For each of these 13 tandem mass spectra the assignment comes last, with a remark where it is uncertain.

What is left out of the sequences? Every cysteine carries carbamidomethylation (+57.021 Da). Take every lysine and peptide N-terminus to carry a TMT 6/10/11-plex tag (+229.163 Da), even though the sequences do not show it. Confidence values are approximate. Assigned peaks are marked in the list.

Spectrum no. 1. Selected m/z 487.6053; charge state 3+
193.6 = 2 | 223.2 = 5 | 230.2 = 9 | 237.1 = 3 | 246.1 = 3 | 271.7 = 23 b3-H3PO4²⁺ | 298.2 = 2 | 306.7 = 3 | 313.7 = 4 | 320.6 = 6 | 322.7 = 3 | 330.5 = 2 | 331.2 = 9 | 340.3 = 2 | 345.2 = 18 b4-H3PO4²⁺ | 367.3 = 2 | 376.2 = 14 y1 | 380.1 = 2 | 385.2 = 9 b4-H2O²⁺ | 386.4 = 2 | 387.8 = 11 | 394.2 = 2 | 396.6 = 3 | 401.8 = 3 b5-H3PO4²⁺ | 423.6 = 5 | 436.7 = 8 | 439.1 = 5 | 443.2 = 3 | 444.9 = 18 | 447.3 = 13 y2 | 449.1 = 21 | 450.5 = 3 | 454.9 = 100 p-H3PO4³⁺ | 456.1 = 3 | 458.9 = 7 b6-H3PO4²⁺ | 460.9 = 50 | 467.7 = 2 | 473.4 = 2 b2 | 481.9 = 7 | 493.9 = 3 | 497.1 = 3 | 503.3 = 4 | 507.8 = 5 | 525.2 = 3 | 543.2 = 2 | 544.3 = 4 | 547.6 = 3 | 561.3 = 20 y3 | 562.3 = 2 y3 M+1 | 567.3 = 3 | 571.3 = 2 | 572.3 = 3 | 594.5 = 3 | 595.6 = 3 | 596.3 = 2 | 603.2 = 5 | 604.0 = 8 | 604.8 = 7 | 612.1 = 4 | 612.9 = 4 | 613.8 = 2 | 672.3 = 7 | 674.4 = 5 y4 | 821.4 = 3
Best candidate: RSS(ph)FLNAK - 90%; else RS(ph)SFLNAK - 5%
Intensity explained: 43%
Neutral mass: 1459.794 Da
Residues the ladder does not order: R1-S2, S3-F4

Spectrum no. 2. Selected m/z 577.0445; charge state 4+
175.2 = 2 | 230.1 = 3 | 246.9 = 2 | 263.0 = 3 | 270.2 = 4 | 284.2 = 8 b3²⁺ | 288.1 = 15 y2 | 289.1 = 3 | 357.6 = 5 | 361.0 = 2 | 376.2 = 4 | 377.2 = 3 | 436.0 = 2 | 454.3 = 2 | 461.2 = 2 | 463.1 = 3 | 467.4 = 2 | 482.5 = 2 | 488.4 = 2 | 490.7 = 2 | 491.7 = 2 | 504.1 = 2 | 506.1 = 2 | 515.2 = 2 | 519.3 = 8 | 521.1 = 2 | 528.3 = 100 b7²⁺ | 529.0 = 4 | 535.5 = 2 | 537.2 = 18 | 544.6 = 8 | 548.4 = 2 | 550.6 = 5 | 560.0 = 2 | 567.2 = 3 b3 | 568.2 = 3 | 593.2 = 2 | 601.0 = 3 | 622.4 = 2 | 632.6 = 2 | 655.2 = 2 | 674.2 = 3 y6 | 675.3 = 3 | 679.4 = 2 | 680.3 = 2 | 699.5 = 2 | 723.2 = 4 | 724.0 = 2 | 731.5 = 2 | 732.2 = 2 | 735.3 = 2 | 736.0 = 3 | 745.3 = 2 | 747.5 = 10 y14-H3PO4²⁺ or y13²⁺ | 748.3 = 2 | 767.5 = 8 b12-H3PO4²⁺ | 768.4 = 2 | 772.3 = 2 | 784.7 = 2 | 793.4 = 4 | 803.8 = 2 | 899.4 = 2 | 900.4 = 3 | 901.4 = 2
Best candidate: ISHM(ox)PSRPELS(ph)AVATDLR - 75%; else ISHM(ox)PS(ph)RPELSAVATDLR - 25%
Neutral mass: 2304.149 Da

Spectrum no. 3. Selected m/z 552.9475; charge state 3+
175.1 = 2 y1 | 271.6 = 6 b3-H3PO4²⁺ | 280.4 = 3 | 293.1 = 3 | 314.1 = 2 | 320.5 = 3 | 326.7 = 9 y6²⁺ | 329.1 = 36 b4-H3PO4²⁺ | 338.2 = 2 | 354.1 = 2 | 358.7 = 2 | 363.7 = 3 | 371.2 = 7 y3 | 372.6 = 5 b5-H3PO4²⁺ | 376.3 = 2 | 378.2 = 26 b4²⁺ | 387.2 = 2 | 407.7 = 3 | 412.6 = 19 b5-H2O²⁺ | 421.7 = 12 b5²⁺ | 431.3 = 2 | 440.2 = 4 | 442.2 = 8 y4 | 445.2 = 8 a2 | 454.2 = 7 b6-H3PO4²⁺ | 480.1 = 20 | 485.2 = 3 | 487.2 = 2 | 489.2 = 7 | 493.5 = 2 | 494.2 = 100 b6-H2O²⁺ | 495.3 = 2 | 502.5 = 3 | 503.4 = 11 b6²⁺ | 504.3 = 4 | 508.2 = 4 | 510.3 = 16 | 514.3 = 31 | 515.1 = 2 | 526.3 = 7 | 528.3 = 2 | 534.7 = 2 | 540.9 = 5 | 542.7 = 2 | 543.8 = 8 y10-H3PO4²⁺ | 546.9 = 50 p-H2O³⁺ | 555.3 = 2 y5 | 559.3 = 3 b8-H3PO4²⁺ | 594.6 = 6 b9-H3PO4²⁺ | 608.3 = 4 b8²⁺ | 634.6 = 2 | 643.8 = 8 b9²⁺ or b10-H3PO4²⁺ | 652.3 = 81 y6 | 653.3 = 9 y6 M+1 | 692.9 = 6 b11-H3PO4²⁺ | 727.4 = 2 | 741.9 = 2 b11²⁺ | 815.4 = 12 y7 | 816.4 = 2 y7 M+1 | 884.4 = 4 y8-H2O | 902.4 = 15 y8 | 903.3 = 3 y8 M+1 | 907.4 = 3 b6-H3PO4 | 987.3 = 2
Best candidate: RSS(ph)DSYPLAPVR - 55%; else RS(ph)SDSYPLAPVR - 40%
Neutral mass: 1655.821 Da

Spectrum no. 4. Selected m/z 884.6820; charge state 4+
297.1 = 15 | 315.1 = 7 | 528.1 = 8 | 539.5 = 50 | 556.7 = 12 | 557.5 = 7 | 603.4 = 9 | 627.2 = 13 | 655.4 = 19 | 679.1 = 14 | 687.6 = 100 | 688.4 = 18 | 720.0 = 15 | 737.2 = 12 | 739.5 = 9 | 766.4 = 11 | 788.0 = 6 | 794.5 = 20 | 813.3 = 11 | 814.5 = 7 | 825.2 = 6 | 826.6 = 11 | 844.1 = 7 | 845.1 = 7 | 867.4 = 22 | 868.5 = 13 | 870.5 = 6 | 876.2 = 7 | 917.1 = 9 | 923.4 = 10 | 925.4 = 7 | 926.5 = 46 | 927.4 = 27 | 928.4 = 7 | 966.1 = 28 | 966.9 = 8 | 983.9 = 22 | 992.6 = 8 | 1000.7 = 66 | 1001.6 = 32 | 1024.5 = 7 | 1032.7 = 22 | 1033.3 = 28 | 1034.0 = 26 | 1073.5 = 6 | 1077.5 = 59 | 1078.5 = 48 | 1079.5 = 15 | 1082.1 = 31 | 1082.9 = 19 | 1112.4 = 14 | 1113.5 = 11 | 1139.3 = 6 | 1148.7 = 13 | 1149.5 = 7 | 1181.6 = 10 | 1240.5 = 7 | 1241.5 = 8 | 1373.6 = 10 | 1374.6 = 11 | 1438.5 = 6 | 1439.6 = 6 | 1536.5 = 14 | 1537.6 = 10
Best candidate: no confident match
Neutral mass: 3534.699 Da

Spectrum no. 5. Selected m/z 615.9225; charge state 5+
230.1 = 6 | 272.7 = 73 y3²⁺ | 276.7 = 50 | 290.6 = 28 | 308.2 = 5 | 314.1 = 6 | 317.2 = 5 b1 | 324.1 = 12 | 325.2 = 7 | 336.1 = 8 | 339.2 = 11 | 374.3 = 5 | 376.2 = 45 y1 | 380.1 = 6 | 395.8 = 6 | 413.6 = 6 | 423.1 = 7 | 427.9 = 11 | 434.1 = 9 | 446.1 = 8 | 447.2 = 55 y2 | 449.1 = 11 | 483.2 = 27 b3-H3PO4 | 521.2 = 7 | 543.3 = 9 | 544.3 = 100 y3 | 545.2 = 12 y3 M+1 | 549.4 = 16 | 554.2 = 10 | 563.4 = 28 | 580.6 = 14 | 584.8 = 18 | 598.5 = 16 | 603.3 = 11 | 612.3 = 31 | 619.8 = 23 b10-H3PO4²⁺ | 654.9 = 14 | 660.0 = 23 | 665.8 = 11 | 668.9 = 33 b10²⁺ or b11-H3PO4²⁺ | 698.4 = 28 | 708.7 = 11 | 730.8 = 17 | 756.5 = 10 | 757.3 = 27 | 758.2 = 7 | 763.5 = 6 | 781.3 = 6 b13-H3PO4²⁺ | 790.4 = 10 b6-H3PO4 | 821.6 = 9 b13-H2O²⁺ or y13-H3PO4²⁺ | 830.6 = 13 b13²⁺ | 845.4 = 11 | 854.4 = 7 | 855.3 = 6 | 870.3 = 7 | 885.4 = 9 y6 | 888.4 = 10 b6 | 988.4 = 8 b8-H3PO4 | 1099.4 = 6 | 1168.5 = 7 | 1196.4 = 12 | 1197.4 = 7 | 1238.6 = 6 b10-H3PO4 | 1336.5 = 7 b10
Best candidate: SPS(ph)PPLPTHIPPEPPRT(ph)PPFPAK - 80%; else S(ph)PSPPLPTHIPPEPPRT(ph)PPFPAK - 10%; else SPS(ph)PPLPT(ph)HIPPEPPRTPPFPAK - 10%
Neutral mass: 3074.576 Da

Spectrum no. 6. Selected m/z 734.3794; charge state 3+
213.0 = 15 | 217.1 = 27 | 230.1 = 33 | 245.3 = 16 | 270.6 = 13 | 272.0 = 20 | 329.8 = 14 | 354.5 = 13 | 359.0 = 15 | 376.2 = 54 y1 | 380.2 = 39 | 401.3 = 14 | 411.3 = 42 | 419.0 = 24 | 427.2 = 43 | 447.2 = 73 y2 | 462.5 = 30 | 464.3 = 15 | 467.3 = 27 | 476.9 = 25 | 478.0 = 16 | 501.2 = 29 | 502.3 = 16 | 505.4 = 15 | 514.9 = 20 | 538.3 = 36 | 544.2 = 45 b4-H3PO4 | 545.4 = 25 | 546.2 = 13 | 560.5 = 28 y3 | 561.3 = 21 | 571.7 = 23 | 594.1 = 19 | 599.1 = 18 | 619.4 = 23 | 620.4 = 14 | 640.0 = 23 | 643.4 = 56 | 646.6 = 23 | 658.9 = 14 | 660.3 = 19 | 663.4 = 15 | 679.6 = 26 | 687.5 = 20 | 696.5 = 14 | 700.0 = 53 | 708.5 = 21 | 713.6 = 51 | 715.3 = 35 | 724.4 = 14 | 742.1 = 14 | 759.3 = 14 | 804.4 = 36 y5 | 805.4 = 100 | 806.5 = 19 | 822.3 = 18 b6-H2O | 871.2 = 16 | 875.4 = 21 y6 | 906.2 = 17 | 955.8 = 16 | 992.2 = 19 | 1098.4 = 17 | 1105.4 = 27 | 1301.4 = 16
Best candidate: STGS(ph)PTQETQAPFIAK - 80%; else STGSPT(ph)QETQAPFIAK - 10%; else ST(ph)GSPTQETQAPFIAK - 5%
Neutral mass: 2200.116 Da

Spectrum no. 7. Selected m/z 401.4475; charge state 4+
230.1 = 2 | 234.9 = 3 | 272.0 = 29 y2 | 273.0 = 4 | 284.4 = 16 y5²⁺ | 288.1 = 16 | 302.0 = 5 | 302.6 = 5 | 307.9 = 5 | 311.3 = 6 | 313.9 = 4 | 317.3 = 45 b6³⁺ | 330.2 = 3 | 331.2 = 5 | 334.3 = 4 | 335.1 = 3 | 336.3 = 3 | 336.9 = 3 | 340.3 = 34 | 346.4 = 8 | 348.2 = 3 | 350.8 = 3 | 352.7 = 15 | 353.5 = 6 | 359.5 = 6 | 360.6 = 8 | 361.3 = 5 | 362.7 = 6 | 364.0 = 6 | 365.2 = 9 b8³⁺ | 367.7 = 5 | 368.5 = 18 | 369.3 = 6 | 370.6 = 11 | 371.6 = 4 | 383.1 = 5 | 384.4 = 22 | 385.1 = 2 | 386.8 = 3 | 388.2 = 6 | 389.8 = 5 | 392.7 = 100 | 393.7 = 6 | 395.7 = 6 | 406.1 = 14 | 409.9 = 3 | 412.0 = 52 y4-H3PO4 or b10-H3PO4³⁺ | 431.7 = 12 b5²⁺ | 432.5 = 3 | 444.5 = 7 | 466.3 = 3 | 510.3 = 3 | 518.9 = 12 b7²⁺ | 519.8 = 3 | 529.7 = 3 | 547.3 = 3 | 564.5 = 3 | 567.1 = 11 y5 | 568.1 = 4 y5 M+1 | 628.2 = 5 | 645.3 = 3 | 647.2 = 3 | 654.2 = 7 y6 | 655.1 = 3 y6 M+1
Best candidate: RPQHNSSGAS(ph)PR - 90%
Intensity explained: 32%
Neutral mass: 1601.761 Da
Residues the ladder does not order: R1-N5, A9-S10, P11-R12

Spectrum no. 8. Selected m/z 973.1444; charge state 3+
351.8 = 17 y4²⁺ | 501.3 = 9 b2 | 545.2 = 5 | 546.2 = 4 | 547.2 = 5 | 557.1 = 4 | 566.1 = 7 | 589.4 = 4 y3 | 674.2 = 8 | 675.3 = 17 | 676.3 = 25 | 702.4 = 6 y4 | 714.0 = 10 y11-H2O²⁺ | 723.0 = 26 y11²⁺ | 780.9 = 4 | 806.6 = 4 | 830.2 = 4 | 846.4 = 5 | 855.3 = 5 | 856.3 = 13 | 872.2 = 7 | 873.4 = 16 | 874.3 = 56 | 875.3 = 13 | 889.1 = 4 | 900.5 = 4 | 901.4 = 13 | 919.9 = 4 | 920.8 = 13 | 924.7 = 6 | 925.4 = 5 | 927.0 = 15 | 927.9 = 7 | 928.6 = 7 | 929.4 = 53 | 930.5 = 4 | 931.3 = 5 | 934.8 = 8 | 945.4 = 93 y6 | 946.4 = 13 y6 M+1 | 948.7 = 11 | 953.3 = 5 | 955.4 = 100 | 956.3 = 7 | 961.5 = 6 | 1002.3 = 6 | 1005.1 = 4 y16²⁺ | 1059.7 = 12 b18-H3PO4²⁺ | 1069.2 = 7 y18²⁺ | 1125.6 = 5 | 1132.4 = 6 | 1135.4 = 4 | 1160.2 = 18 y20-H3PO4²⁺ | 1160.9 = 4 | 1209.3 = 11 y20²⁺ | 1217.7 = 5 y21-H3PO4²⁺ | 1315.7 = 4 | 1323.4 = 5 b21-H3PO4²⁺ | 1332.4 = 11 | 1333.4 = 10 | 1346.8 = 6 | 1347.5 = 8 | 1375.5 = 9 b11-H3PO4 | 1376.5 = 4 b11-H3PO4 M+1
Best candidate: RDS(ph)LGAYASQDANEQGQDLGKR - 80%; else RDSLGAYAS(ph)QDANEQGQDLGKR - 15%
Neutral mass: 2916.411 Da

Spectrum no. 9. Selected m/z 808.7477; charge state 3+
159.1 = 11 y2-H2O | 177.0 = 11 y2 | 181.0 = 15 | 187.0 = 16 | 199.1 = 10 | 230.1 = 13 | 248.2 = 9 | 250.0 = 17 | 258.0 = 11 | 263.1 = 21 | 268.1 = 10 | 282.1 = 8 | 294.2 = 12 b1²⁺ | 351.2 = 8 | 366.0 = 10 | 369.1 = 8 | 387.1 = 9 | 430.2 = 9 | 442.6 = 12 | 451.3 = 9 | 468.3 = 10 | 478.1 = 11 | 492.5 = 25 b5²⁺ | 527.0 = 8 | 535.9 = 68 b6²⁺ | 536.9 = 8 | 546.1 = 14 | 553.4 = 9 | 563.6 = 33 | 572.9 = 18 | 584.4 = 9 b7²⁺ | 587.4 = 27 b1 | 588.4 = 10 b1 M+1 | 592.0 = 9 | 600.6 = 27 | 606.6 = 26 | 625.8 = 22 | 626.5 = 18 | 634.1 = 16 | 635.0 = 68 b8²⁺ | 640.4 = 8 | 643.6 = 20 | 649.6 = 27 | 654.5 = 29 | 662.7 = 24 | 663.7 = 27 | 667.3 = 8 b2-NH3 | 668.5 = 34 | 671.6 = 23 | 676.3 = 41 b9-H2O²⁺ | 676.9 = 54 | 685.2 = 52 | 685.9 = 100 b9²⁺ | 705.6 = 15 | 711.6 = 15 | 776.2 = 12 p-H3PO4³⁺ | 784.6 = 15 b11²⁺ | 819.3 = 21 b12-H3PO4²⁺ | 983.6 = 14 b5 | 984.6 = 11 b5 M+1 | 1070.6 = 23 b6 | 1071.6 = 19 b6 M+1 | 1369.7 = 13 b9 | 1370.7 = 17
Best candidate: KPVTVSPTTPTS(ph)PTEGEAS - 80%; else KPVTVSPTTPTSPT(ph)EGEAS - 10%
Neutral mass: 2423.221 Da

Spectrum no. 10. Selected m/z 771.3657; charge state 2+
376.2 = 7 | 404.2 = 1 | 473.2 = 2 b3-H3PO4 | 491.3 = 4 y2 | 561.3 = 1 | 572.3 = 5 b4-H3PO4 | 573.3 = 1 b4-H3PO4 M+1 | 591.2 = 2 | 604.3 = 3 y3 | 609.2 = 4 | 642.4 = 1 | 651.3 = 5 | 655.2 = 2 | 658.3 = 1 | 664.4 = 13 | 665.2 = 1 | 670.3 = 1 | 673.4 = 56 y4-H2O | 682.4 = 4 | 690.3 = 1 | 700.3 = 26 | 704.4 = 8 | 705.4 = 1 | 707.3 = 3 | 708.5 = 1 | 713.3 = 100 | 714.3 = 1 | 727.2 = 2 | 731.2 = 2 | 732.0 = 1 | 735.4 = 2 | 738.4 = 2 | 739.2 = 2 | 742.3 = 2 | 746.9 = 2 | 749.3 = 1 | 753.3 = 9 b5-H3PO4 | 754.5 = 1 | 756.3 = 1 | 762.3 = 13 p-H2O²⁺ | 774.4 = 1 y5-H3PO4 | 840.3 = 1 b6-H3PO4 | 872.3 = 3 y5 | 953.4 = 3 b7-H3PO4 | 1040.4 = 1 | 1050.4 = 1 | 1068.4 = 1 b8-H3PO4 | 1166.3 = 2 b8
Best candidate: SSS(ph)VT(ph)SIDK - 50%; else SSS(ph)VTS(ph)IDK - 35%; else S(ph)SSVT(ph)SIDK - 5%
Neutral mass: 1540.717 Da

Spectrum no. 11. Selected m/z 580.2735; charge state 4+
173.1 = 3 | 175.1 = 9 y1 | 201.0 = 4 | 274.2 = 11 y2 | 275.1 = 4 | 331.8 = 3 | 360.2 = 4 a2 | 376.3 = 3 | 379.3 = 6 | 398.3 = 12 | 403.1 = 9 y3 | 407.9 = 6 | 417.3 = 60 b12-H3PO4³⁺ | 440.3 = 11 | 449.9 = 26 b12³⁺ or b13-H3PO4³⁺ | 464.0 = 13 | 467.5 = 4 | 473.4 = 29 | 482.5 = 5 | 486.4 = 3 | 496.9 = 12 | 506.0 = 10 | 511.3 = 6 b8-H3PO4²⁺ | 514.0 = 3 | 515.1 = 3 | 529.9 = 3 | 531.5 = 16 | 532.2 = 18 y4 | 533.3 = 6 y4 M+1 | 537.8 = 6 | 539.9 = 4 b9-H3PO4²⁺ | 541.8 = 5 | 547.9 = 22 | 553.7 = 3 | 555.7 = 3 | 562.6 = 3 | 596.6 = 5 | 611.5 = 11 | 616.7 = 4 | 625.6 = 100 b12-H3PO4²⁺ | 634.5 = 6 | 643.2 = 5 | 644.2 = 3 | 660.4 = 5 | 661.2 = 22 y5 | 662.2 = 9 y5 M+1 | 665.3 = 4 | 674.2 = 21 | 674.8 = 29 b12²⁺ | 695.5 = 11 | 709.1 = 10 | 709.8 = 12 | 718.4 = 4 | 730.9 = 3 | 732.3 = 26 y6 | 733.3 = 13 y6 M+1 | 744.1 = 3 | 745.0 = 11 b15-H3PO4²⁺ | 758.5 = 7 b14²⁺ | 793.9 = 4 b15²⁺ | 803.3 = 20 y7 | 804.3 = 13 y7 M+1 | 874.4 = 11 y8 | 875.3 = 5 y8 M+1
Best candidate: TGSRPSS(ph)HGGGGPAAAEEEVR - 50%; else TGSRPS(ph)SHGGGGPAAAEEEVR - 20%; else T(ph)GSRPSSHGGGGPAAAEEEVR - 15%; else TGS(ph)RPSSHGGGGPAAAEEEVR - 15%
Neutral mass: 2317.065 Da

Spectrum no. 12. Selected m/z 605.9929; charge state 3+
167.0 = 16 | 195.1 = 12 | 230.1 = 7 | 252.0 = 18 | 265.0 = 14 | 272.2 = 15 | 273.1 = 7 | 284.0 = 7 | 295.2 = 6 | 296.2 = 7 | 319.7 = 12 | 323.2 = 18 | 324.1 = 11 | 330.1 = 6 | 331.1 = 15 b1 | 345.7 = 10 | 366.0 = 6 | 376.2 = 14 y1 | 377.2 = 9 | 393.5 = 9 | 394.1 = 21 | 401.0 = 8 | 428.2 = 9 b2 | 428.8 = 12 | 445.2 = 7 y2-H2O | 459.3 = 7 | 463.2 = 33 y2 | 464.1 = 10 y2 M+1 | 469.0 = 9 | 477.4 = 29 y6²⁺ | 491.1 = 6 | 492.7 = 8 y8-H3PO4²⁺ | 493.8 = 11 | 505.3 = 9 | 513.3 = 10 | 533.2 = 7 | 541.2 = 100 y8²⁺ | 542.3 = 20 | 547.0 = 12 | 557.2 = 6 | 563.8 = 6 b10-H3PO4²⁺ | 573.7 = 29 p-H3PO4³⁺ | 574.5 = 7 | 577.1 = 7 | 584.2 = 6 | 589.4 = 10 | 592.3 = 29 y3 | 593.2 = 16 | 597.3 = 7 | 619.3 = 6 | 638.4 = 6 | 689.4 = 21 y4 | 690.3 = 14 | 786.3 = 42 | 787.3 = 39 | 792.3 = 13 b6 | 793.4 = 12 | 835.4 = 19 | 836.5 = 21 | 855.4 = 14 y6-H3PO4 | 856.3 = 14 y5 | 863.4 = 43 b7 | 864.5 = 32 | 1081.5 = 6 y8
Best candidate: TPLPPGAPS(ph)PESK - 99%
Intensity explained: 41%
Neutral mass: 1814.957 Da
Residues the ladder does not order: L3-P5

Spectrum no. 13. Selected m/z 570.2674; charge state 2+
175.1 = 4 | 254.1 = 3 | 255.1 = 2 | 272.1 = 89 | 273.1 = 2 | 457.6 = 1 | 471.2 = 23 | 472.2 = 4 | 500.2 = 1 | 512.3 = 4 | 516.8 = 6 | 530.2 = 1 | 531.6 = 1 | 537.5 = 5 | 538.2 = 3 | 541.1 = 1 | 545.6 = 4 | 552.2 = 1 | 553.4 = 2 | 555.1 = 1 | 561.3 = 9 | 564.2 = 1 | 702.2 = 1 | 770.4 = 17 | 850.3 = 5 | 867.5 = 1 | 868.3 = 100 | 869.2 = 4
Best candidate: unknown
Neutral mass: 1138.520 Da

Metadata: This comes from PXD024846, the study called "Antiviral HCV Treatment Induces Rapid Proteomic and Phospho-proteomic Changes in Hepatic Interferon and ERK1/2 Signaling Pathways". Sample from Homo sapiens. Data were collected on Orbitrap Fusion. Fragment m/z values are accurate only to about 0.5.